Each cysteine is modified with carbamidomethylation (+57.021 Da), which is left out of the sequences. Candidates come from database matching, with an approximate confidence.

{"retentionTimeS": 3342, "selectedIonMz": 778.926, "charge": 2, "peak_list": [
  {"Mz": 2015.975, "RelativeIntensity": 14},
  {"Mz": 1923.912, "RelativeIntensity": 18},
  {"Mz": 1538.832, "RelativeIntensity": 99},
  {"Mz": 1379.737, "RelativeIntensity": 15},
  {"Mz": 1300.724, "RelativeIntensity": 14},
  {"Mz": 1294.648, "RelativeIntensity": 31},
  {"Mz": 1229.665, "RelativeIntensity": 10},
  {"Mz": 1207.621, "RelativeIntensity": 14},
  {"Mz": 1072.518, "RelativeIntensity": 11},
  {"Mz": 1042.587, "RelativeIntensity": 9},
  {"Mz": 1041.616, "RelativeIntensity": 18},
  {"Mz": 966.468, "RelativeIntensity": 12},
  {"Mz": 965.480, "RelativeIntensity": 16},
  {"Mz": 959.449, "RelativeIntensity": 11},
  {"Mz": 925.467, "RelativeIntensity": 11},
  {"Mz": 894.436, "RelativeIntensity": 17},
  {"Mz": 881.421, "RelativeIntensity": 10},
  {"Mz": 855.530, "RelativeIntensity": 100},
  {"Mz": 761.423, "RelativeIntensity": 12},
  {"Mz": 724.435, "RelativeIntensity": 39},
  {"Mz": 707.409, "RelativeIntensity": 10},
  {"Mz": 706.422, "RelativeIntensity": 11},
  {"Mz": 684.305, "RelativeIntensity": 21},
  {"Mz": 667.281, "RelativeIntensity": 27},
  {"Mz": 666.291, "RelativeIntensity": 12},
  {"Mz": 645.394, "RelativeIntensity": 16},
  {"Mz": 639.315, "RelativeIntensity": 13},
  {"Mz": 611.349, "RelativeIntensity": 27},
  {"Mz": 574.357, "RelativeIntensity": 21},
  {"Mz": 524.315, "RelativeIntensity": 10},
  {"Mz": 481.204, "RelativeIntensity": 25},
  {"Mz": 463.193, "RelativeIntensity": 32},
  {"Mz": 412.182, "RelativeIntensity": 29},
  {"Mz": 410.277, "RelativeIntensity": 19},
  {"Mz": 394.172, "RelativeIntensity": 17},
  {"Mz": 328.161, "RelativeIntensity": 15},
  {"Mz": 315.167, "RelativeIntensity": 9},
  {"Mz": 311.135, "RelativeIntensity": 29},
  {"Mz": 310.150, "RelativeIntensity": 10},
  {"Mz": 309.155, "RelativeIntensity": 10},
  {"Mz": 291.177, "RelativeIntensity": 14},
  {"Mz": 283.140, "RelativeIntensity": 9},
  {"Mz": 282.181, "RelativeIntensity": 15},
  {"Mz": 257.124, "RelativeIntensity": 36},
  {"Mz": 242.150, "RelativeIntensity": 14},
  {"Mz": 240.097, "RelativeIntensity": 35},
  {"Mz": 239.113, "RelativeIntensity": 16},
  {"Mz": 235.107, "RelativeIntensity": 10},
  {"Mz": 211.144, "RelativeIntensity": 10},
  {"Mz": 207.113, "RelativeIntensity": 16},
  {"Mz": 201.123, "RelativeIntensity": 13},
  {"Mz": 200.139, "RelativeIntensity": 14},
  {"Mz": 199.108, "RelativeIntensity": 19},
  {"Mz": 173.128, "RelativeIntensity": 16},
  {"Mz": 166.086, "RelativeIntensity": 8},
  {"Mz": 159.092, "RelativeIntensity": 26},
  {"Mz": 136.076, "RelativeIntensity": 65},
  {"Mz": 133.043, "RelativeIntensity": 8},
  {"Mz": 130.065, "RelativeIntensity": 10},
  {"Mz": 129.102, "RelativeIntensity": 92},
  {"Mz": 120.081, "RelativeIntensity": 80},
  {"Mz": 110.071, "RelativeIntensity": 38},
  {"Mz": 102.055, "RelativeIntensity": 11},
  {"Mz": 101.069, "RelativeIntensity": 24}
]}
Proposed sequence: QQATSWPLAKNSIL
Estimated probability: 90%
Calculated mass: 1555.8358 Da; Backbone bonds with an ion: 6 of 13; Protein's organism: Mus musculus; Measured neutral mass: 1555.837 Da; Residues whose order the peaks leave open: T4-S5, P7-L8, K10-L14
Marked peaks:
a1	101.069
imm W	159.092
b2-H2O	239.113
b2-NH3	240.097
b2	257.124
PLA internal	282.181
b3-H2O	310.150
b3-NH3	311.135
NSI internal	315.167
b3	328.161
PLAK internal	410.277
b4-NH3	412.182
y5	574.357
PLAKNS internal	611.349
y6	645.394
b6-H2O	684.305
y8	855.530
b9-H2O	965.480
b9-NH3	966.468
y9	1041.616
b11-H2O	1207.621
b12-H2O	1294.648
y12	1300.724

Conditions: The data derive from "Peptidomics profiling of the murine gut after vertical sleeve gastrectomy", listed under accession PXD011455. Origin (species): Mus musculus. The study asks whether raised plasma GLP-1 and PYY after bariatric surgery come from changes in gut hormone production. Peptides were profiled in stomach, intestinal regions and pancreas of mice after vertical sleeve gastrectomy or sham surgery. Sample conditions: extract: 80% acetonitrile supernatant, HLB solid phase extraction, reduced and alkylated peptides. Data were acquired on peptides that had not been treated with a protease. Source instrument: Q Exactive.